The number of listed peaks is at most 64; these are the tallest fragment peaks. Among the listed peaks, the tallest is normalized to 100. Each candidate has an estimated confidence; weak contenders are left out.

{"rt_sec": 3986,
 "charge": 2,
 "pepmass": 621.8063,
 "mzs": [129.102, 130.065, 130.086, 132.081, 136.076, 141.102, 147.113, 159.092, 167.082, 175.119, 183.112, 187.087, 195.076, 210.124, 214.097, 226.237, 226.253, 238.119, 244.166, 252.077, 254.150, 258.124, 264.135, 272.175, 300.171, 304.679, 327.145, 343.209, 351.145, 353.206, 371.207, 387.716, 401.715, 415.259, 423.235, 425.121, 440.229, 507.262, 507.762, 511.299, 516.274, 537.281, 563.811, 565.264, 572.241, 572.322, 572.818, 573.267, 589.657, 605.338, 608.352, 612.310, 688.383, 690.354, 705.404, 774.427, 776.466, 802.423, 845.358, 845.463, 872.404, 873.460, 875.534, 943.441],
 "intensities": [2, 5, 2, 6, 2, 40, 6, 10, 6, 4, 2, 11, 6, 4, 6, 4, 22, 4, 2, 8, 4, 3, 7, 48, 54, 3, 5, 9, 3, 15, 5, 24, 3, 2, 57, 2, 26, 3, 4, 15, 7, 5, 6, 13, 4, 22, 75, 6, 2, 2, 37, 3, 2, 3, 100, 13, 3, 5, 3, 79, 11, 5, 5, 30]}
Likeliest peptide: LWAS[+79.9663]PPPAAPR (prob. 0.99)
PTMs: phosphorylation on S4
Mass error: +1.8 ppm
Explained intensity: 74%
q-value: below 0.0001
Measured neutral mass: 1241.598 Da
Peak assignments:
705.404 y7
845.463 y9-H3PO4
572.818 precursor-H3PO4(2+)
423.235 y9-H3PO4(2+)
300.171 b2
272.175 y2
608.352 y6
943.441 y9
440.229 b4-H3PO4
387.716 y8-H3PO4(2+)
353.206 y7(2+)
511.299 y5
774.427 y8-H3PO4
565.264 y10(2+)
872.404 y8
159.092 immonium W
343.209 y3
516.274 y10-H3PO4(2+)
873.460 b9-H3PO4
802.423 b8-H3PO4
371.207 b3
537.281 b5-H3PO4
175.119 y1
304.679 y6(2+)
258.124 WA internal
425.121 WAS[+79.9663] internal
688.383 y7-NH3

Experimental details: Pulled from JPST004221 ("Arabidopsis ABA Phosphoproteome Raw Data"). Origin (species): Arabidopsis thaliana. Experimental condition: strain: Col-0; genotype: wild type; material: root; treatment: abscisic acid (ABA); dose: 50 µM; time: 0 min; extract: phosphopeptide enrichment (HAMMOC). Digestion: trypsin. The fragmentation method was HCD, and the measurements were made on Q Exactive.